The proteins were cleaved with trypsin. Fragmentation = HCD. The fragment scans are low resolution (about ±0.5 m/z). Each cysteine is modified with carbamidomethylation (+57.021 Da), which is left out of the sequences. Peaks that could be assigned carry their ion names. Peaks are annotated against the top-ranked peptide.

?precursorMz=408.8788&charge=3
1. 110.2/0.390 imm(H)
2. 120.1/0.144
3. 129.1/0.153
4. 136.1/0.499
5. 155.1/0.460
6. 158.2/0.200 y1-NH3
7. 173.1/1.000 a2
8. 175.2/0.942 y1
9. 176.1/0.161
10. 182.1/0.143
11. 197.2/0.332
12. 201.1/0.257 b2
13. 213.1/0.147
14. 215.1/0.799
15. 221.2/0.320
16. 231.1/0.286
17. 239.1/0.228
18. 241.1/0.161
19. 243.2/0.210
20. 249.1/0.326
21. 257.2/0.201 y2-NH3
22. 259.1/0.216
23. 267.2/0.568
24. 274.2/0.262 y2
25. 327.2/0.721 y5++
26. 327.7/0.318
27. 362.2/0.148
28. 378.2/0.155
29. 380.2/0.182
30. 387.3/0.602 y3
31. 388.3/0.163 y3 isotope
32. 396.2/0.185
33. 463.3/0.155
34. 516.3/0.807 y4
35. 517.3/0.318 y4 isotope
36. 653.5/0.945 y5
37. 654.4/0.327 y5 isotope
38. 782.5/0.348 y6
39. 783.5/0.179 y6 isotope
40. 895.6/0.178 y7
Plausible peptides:
  AEELEHELVR (almost certain)
Modified residues: none | Theoretical neutral mass: 1223.6146 Da | Share of listed intensity explained: 55%